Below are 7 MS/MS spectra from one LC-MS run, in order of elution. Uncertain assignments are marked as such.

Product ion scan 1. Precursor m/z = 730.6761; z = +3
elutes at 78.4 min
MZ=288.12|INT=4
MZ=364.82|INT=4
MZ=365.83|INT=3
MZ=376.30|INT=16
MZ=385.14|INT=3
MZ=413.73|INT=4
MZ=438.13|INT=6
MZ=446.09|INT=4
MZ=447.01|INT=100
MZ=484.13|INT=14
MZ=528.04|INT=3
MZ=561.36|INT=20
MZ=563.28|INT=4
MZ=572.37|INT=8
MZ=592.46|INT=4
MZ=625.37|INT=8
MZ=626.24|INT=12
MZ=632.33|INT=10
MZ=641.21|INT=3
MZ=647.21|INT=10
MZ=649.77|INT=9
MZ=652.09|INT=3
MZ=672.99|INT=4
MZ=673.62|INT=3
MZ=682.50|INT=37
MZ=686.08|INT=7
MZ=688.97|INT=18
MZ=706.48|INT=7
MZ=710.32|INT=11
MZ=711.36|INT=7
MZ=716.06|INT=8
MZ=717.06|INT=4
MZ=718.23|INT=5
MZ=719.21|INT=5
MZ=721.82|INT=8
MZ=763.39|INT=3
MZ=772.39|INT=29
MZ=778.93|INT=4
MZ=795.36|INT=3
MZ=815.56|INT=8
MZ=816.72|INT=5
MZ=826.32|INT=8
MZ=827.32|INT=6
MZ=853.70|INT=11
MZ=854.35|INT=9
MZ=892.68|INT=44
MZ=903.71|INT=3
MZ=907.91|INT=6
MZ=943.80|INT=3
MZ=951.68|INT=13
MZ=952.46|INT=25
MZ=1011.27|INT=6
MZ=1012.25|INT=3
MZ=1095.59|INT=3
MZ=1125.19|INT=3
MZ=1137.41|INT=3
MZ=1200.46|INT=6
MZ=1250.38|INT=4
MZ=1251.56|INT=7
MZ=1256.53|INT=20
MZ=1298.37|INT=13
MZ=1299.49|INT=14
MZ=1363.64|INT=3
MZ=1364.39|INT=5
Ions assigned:
m/z 376.30: y1 +K[TMT6plex]
m/z 561.36: y3 +NA
m/z 632.33: y4 +A
m/z 795.36: y5 +Y
m/z 892.68: y6 +P
m/z 688.97: y12++
m/z 772.39: y13++ +S[Phospho]
m/z 853.70: y14++ +Y
m/z 952.46: y16++ +PV
m/z 288.12: b2 +[Acetyl]-MN
m/z 385.14: b3 +P
m/z 484.13: b4 +V
m/z 647.21: b5 +Y
m/z 1298.37: b12
m/z 815.56: b15++ +PYA
m/z 907.91: b17++ +NA
m/z 716.06: b6-H3PO4
m/z 1200.46: b12-H3PO4
m/z 447.01: y2 or y6++
m/z 649.77: b12++ or b13-H3PO4++
m/z 717.06: b6-H3PO4 iso1
m/z 1299.49: b12 iso1
Possible identities: {"[Acetyl]-MNPVYS[Phospho]PGSSGVPYANAK[TMT6plex]": "90%"}
Elemental formula: C91[13C]4H146N22[15N]O32PS; Source protein: Myelin-associated neurite-outgrowth inhibitor (FAM168B, A1KXE4); Taxon: Homo sapiens; Observed mass: 2189.006 Da

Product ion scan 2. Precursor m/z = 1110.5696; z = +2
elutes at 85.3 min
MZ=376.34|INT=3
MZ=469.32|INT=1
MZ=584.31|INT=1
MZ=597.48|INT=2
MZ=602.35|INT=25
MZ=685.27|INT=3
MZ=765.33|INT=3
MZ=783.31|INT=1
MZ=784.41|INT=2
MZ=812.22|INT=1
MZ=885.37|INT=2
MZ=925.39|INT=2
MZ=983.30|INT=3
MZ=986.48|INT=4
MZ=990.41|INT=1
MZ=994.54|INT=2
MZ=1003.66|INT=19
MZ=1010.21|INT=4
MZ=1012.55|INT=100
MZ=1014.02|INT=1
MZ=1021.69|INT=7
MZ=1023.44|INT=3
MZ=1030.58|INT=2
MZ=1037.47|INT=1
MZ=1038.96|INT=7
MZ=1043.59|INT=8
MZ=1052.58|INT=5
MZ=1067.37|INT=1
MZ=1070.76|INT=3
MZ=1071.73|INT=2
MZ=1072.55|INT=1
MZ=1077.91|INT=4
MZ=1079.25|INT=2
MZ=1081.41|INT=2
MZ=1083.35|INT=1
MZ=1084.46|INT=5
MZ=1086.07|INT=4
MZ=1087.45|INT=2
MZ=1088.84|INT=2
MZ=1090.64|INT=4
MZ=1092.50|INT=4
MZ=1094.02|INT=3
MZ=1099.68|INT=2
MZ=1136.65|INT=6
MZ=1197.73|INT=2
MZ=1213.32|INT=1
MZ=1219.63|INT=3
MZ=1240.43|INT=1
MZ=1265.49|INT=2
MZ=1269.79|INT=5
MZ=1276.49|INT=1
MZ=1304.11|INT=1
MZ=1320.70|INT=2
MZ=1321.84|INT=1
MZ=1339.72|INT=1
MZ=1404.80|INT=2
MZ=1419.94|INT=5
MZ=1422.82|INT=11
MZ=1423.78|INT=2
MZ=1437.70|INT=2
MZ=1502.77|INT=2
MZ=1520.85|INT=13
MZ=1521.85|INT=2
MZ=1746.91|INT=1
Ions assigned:
m/z 376.34: y1 +K[TMT6plex]
m/z 602.35: y3 +PE
m/z 983.30: y6 +TVT[Phospho]
m/z 1084.46: y7 +T
m/z 1023.44: b7
m/z 1136.65: b8 +I
m/z 685.27: y4-H3PO4
m/z 765.33: y4-H2O
m/z 784.41: y5-H3PO4
m/z 885.37: y6-H3PO4
m/z 986.48: y7-H3PO4
m/z 1099.68: y8-H3PO4
m/z 469.32: b3-H3PO4
m/z 597.48: b4-H3PO4
m/z 1219.63: b9-H2O
m/z 1339.72: b11-H3PO4
m/z 1419.94: b11-H2O
m/z 1520.85: b12-H3PO4
m/z 1746.91: b14-H3PO4
m/z 1521.85: b12-H3PO4 iso1
Possible identities: {"[TMT6plex]-GIS[Phospho]QTNLITTVT[Phospho]PEK[TMT6plex]": "85%", "[TMT6plex]-GISQT[Phospho]NLITTVT[Phospho]PEK[TMT6plex]": "10%"}
Elemental formula: C85[13C]8H162N20[15N]2O35P2; Source protein: Band 4.1-like protein 3 (EPB41L3, Q9Y2J2); Taxon: Homo sapiens; Observed mass: 2219.125 Da

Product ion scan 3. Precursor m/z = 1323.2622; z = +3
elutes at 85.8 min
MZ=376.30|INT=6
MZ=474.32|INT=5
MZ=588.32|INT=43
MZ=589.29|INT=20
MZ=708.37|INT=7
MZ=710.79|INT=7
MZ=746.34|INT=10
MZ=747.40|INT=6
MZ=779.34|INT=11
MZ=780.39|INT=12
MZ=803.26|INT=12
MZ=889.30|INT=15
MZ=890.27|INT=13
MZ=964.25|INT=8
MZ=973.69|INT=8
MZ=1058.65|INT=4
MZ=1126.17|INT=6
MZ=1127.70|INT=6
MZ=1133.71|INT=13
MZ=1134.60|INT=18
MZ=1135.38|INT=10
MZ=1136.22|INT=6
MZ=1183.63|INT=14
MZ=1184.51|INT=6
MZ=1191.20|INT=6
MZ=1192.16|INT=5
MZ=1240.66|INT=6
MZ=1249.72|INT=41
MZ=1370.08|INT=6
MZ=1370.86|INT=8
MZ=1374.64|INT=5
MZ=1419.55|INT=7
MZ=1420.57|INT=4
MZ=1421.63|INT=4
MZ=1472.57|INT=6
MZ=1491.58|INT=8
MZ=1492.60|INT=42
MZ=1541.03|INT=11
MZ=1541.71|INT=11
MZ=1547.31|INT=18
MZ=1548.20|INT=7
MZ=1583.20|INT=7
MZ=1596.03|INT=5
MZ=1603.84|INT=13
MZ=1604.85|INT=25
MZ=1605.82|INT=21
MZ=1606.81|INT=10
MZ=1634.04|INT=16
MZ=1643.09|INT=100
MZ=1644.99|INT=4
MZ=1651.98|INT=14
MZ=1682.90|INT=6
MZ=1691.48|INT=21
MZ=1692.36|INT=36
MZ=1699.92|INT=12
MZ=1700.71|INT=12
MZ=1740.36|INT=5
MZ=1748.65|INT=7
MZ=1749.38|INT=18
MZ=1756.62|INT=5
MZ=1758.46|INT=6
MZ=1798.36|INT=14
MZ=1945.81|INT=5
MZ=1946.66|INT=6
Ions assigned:
m/z 376.30: y1 +K[TMT6plex]
m/z 588.32: y3 +PD
m/z 889.30: y6 +GED
m/z 1472.57: y11
m/z 1134.60: y18++
m/z 708.37: b4
m/z 779.34: b5 +A
m/z 746.34: b12++
m/z 1603.84: b13 +I
m/z 1191.20: b20++
m/z 1374.64: y11-H3PO4
m/z 1682.90: b14-H2O
m/z 1491.58: b26-H3PO4++
m/z 589.29: y3 iso1
Possible identities: {"[TMT6plex]-MLPHAPGVQMQAIPEDAVHEDS[Phospho]GDEDGEDPDK[TMT6plex]": "90%"}
Elemental formula: C158[13C]8H258N41[15N]2O63PS2; Source protein: Histone deacetylase 2 (HDAC2, Q92769); Taxon: Homo sapiens; Observed mass: 3966.765 Da

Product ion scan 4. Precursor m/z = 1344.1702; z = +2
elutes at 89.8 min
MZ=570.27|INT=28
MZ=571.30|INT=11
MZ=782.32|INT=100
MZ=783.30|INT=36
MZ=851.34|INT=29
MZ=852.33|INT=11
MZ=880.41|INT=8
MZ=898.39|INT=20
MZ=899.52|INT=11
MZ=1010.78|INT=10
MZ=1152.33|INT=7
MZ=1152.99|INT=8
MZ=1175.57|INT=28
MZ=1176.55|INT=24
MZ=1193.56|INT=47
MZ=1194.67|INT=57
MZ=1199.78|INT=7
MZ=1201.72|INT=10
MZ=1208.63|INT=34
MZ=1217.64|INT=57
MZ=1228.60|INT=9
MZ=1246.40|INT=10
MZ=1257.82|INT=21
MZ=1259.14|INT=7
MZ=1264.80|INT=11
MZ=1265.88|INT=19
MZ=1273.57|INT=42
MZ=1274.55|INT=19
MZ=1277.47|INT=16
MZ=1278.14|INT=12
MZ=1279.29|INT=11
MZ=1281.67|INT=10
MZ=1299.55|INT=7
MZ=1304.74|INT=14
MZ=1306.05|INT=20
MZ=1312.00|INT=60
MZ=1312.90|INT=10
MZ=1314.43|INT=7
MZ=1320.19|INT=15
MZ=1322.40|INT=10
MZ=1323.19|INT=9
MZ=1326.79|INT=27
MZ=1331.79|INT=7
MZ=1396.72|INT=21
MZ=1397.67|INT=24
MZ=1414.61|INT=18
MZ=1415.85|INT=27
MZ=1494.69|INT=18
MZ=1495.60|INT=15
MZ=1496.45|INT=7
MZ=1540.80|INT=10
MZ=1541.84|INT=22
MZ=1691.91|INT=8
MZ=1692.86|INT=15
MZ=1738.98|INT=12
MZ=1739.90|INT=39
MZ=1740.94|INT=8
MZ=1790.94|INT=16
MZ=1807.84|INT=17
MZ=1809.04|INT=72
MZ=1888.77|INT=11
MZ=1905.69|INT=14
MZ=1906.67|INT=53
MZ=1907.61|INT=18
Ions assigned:
m/z 898.39: y8
m/z 1176.55: y10 +PT[Phospho]
m/z 1273.57: y11 +P
m/z 1152.99: y21++
m/z 570.27: b4
m/z 782.32: b6 +PD
m/z 1414.61: b12
m/z 1199.78: b21++
m/z 880.41: y8-H2O
m/z 1175.57: y11-H3PO4
m/z 1807.84: y17-H3PO4
m/z 851.34: b7-H2O
m/z 1396.72: b12-H2O
m/z 1691.91: b15-H3PO4
m/z 1010.78: y19-H3PO4++ or y18++
m/z 571.30: b4 iso1
m/z 783.30: b6 iso1
m/z 852.33: b7-H2O iso1
m/z 899.52: y8 iso1
m/z 1274.55: y11 iso1
Possible identities: {"[TMT6plex]-GPGEPDSPTPLHPPT[Phospho]PPILSTDR": "65%", "[TMT6plex]-GPGEPDSPTPLHPPTPPILS[Phospho]TDR": "15%", "[TMT6plex]-GPGEPDSPTPLHPPTPPILST[Phospho]DR": "5%", "something else": "15%"}
Source protein: Histone-lysine N-methyltransferase 2A (KMT2A, Q03164); Taxon: Homo sapiens; Observed mass: 2686.326 Da

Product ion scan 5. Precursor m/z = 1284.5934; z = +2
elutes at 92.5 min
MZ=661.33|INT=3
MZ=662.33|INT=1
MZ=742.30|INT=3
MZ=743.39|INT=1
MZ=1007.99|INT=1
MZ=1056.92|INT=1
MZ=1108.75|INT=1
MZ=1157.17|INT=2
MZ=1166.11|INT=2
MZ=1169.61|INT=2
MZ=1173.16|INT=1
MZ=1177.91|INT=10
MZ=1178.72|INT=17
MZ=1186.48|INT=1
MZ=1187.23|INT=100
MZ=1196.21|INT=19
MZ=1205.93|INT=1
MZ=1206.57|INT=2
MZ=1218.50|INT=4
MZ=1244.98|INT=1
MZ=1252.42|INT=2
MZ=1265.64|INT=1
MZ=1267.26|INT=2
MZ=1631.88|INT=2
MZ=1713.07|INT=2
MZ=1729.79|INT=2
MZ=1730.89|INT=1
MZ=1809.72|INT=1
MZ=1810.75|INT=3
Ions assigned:
m/z 661.33: y5
m/z 742.30: b5-H3PO4
m/z 1108.75: b8-H3PO4
m/z 1809.72: b14-H3PO4
m/z 1178.72: a8
m/z 662.33: y5 iso1
m/z 743.39: b5-H3PO4 iso1
Possible identities: {"[TMT6plex]-ELSNS[Phospho]PLRENSFGS[Phospho]PLEFR": "55%", "[TMT6plex]-ELS[Phospho]NSPLRENSFGS[Phospho]PLEFR": "15%", "[TMT6plex]-ELSNS[Phospho]PLRENS[Phospho]FGSPLEFR": "10%", "something else": "20%"}
Observed mass: 2567.172 Da

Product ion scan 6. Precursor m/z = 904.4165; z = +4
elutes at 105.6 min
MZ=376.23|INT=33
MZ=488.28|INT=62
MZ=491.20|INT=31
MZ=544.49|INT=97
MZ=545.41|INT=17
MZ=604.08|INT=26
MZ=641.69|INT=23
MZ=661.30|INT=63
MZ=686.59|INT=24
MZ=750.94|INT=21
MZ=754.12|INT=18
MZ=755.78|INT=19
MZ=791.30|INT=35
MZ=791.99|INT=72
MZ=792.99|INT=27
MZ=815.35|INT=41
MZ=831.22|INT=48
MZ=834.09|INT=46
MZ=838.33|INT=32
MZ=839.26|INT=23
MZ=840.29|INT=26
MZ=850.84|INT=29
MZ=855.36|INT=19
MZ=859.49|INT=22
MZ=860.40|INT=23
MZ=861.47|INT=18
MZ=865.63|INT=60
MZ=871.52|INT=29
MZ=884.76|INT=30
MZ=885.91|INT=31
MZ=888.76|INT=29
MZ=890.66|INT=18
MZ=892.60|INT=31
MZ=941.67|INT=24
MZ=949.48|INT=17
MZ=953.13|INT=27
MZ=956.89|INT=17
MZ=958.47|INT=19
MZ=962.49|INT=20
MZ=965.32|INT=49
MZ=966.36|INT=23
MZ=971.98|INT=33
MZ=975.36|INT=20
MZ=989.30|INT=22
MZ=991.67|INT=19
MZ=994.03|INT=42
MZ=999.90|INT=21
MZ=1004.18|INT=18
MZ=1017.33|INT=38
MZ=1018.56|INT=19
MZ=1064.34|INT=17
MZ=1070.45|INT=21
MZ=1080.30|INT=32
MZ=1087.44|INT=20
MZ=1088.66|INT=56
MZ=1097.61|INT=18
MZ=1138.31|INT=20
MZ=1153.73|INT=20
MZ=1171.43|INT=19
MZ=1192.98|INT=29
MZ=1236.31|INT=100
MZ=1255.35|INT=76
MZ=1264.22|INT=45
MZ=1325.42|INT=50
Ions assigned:
m/z 376.23: y3 +SNR
m/z 491.20: y4 +D
m/z 604.08: y5 +L
m/z 661.30: y6 +G
m/z 831.22: y8 +GL
m/z 1017.33: y10 +GE
m/z 1087.44: y21++
m/z 1171.43: y22++ +S[Phospho]
m/z 1264.22: y24++ +GE
m/z 975.36: b7
m/z 1088.66: b8 +L
m/z 965.32: b16++
m/z 958.47: b7-NH3
m/z 1070.45: b8-H2O
Possible identities: {"[TMT6plex]-NTPSM[Oxidation]QALGES[Phospho]PESSSSELLNLGEGLGLDSNR": "60%", "[TMT6plex]-NTPSM[Oxidation]QALGESPESSSS[Phospho]ELLNLGEGLGLDSNR": "10%", "[TMT6plex]-NTPSM[Oxidation]QALGESPESS[Phospho]SSELLNLGEGLGLDSNR": "5%", "[TMT6plex]-NTPSM[Oxidation]QALGESPESSS[Phospho]SELLNLGEGLGLDSNR": "5%", "something else": "20%"}
Observed mass: 3613.637 Da

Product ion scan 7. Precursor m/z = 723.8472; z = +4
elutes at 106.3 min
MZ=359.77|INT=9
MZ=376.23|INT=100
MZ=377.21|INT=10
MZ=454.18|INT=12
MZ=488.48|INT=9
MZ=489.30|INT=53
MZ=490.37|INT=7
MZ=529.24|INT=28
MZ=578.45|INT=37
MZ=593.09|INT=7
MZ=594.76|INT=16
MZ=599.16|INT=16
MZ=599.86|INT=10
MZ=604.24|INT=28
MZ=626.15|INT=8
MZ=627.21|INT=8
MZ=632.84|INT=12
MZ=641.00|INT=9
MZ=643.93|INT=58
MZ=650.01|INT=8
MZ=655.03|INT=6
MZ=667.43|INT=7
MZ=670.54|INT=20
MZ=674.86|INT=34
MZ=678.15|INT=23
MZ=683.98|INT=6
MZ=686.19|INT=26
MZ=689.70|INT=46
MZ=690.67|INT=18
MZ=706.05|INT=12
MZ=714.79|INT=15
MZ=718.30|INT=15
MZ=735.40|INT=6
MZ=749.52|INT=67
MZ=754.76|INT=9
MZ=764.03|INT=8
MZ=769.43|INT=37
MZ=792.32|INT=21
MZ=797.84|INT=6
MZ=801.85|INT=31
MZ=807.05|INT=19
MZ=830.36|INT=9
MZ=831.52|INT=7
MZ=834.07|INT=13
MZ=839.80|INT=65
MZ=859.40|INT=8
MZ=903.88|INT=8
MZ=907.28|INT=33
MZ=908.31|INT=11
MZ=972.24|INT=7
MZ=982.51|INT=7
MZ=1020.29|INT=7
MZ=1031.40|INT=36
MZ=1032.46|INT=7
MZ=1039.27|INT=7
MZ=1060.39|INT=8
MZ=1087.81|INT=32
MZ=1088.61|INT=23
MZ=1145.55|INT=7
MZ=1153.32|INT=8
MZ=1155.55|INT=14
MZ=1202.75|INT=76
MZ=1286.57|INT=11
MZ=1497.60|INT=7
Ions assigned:
m/z 376.23: y1 +K[TMT6plex]
m/z 489.30: y2 +I
m/z 604.24: y3 +D
m/z 718.30: y4 +N
m/z 359.77: y4++
m/z 1060.39: y8
m/z 650.01: y10++ +TH
m/z 754.76: y12++ +IP
m/z 903.88: y14++ +S[Phospho]M
m/z 859.40: b5
m/z 972.24: b6 +L
m/z 1497.60: b10
m/z 749.52: b10++
m/z 797.84: b11++ +P
m/z 1031.40: b16++
m/z 1087.81: b17++ +I
m/z 1202.75: b19++ +ND
m/z 1155.55: b8-H3PO4
m/z 1286.57: b9-H3PO4
m/z 982.51: b16-H3PO4++
m/z 1039.27: b17-H3PO4++
m/z 1153.32: b19-H3PO4++
m/z 641.00: y10-H2O++ or y15+++
m/z 377.21: y1 iso1
m/z 490.37: y2 iso1
Possible identities: {"[TMT6plex]-GY[Phospho]LTDLNS[Phospho]MIPTHGGDINDIK[TMT6plex]": "50%", "[TMT6plex]-GYLT[Phospho]DLNS[Phospho]MIPTHGGDINDIK[TMT6plex]": "45%"}
Source protein: Pre-mRNA-processing factor 6 (PRPF6, O94906); Taxon: Homo sapiens; Observed mass: 2891.360 Da

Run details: Sample: Homo sapiens. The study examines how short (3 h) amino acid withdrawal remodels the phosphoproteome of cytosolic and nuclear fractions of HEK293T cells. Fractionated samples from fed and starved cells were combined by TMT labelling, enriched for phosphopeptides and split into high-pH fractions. Nuclear/cytosolic fractionation; LysC/trypsin digestion, TMT labelling and pooling, Fe-NTA phosphopeptide enrichment, high-pH reversed-phase fractionation (6 fractions); nanoLC on Accucore150 C18, Orbitrap Fusion Lumos, SPS-MS3 TMT. Experimental condition: strain: HEK293T; material: cells; extract: phosphopeptide enrichment (Fe-NTA); fraction: 5. The protein sample was treated with trypsin for digestion. Acquisition details: instrument Orbitrap Fusion Lumos, fragmentation CID. Fragment masses are of low resolution, good to about 0.5 m/z.